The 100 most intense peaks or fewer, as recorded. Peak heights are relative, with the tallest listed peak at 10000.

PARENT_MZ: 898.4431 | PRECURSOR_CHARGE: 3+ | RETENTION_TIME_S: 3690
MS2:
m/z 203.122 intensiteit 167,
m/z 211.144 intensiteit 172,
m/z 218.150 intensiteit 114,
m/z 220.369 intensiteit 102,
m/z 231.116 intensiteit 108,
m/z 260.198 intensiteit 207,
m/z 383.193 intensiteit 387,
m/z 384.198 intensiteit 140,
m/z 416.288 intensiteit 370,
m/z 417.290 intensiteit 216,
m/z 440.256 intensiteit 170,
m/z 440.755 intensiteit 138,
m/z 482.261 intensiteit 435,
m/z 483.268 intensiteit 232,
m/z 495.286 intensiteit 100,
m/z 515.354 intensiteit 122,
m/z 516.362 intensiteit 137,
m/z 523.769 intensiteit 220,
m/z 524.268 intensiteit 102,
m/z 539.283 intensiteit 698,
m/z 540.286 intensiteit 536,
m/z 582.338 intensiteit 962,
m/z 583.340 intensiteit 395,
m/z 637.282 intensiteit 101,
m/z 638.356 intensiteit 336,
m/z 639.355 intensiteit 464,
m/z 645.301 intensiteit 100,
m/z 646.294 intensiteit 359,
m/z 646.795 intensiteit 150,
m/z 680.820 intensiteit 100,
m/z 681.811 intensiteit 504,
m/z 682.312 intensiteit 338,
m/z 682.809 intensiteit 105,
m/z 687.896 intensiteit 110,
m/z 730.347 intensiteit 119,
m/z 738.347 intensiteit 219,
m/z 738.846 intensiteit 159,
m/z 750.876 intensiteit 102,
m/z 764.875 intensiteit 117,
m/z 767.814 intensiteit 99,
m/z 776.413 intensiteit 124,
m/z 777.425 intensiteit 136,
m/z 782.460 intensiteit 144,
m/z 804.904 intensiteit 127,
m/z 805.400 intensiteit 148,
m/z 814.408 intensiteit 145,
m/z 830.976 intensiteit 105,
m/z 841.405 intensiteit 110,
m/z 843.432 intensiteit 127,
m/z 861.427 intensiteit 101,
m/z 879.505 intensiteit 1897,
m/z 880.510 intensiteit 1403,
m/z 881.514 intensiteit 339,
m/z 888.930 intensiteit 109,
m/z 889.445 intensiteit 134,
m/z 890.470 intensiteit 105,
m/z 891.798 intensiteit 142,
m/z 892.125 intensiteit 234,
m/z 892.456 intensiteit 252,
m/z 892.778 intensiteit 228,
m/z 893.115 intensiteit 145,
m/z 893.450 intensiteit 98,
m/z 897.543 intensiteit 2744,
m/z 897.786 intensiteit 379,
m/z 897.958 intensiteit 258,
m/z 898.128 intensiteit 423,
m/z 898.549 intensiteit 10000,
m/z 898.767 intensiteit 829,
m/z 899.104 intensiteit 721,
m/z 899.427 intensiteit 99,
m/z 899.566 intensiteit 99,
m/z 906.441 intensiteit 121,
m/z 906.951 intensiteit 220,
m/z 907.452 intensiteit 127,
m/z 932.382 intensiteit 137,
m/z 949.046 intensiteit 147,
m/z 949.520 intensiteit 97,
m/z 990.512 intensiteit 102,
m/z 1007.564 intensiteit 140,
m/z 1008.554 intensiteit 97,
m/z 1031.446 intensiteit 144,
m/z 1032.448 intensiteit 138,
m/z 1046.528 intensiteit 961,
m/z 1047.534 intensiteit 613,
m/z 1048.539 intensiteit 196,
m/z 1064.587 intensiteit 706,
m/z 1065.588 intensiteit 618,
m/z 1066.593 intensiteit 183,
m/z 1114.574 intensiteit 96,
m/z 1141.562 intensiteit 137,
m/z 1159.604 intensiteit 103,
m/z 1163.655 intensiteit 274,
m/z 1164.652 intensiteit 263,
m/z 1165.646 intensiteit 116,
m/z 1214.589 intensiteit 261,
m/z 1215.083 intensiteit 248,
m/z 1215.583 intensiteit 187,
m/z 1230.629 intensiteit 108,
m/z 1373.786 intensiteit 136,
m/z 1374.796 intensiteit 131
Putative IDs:
#1 INGKDSIEKEHVEEISELFYDAK | 0.90
Modified residues: none
Calculated mass: 2692.3232 Da
Precursor mass error: -5.8 ppm
Share of listed intensity explained: 4%
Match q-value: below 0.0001
Protein: RuvB-like 1 (RUVBL1, Q9Y265)
Residues: 419-441
Observed mass: 2692.307 Da
Residues the ladder does not order: I1-E10, H11-E13, I15-D21, A22-K23
Labelled peaks: y(2) +AK = 218.150, y(10) = 1214.589, b(10) = 1114.574, b(14)++ = 804.904, p-NH3+++ = 892.778, b(14)++ M+1 = 805.400, p-NH3+++ M+1 = 893.115, p-NH3+++ M+2 = 893.450, y(10) M+1 = 1215.583

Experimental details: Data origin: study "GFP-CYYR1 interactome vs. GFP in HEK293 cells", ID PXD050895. Biological source: Homo sapiens. Sample details: strain: HEK293; material: cell lysate; extract: GFP-Trap affinity pull-down. Protein digestion was performed with trypsin. Acquired on Q Exactive HF-X with HCD.